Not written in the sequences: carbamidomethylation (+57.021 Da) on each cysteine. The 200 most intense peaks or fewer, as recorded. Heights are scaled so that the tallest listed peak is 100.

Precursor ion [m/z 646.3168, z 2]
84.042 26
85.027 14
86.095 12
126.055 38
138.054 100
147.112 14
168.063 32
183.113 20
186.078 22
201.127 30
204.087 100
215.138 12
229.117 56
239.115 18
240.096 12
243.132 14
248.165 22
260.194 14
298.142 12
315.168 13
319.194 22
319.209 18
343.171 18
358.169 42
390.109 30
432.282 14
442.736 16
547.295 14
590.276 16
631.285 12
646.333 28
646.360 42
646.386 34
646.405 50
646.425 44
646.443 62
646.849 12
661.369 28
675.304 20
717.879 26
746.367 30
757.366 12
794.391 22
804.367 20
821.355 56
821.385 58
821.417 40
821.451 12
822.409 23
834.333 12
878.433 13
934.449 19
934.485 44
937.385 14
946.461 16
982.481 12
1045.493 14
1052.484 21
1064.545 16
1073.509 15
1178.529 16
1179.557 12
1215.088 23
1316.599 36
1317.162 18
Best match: LDELCNDIATK (confidence 99%)
Calculated mass: 1290.6126 Da
Share of listed intensity explained: 19%
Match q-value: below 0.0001
Order not shown by the fragments: none
Fragment annotation:
* 86.10 = immonium L/I
* 147.11 = y1
* 201.13 = a2
* 229.12 = b2
* 248.17 = y2
* 319.19 = y3
* 432.28 = y4
* 547.30 = y5
* 631.29 = b5
* 804.37 = y7-17
* 821.39 = y7
* 934.45 = y8
* 1045.49 = y9-18
* 1178.53 = y10

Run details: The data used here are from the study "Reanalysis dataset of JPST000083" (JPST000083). The analysed material came from Homo sapiens. Sample details: strain: 414C2 induced pluripotent stem cell line; material: cells. Protein cleavage by trypsin. Source instrument: TripleTOF 5600.